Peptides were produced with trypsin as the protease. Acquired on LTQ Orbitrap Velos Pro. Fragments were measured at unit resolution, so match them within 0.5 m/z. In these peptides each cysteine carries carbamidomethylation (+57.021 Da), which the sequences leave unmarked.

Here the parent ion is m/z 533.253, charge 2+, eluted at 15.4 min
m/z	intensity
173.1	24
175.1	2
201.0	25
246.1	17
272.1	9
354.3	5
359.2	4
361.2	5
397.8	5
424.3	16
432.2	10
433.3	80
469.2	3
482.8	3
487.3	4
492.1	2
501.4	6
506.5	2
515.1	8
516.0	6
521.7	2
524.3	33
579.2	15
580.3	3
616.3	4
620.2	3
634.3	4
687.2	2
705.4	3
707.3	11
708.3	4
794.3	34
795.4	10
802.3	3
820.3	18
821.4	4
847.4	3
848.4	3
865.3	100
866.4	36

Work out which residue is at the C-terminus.
R = arginine.

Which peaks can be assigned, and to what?
y1 at 175.1, y2 at 246.1, y3 at 361.2, y4 at 432.2, y5 at 579.2, y6 at 707.3, y6^2+ at 354.3, y7 at 794.3, y7^2+ at 397.8, y8 at 865.3, y8^2+ at 433.3, y9^2+ at 482.8, b2 at 201.0, b3 at 272.1, b4 at 359.2, b5 at 487.3, b6 at 634.3, b7 at 705.4, b8 at 820.3, y8-18 at 847.4, y8-17 at 848.4, y8-18^2+ at 424.3, b5-18 at 469.2, b6-18 at 616.3, b7-18 at 687.2, b8-18 at 802.3, a2 at 173.1, prec-18^2+ at 524.3, y5 M+1 at 580.3, y6 M+1 at 708.3, y7 M+1 at 795.4, b8 M+1 at 821.4, y8 M+1 at 866.4

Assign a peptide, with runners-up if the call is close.
TVASQM(ox)ADAR
Estimated probability: 99%